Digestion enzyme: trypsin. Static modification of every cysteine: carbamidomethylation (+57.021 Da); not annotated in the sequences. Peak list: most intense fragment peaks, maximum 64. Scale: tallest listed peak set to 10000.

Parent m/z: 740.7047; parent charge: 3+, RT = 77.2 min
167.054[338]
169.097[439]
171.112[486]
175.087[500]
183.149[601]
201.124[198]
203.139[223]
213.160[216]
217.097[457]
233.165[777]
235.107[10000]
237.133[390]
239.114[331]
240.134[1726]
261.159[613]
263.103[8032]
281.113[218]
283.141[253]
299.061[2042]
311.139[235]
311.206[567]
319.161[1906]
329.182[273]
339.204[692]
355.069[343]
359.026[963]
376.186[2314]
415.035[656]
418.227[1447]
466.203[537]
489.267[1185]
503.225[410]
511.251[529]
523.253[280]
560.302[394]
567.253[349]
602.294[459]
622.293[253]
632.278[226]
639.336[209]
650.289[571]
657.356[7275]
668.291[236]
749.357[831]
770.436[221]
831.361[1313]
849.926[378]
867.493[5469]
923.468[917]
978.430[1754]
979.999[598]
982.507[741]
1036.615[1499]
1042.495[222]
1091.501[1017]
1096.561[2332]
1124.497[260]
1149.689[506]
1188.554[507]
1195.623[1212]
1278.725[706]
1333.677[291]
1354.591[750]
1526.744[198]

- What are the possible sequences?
  DFLFYTTHVNDPLPAAVGDK (prob. 0.99)

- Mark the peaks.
  169.097: internal-PA
171.112: internal-AV
233.165: internal-FL-CO
235.107: a2
237.133: internal-HV
239.114: internal-TH
240.134: internal-PAA
261.159: internal-FL
263.103: b2
311.139: internal-FY
319.161: y3
329.182: y7^2+
339.204: internal-PAAV
376.186: b3
418.227: y4
466.203: internal-HVND
489.267: y5
503.225: internal-YTTH
511.251: internal-PAAVGD
523.253: b4
560.302: y6
639.336: y7-H2O
657.356: y7
770.436: y8
867.493: y9
982.507: y10
1096.561: y11
1195.623: y12

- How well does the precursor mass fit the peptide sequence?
  With a calculated m/z of 740.7039, the error comes to +1.1 ppm.

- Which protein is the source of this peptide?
  2,2-dialkylglycine decarboxylase (SMACR_07315, A0A8S8ZDS0), residues 385 to 404.

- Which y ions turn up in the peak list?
  y3, y4, y5, y6, y7, y8, y9, y10, y11 and y12.

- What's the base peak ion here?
  The ion a2 gives the peak at m/z 235.107; it corresponds to the first 2 residues (DF), charge 1+, minus CO.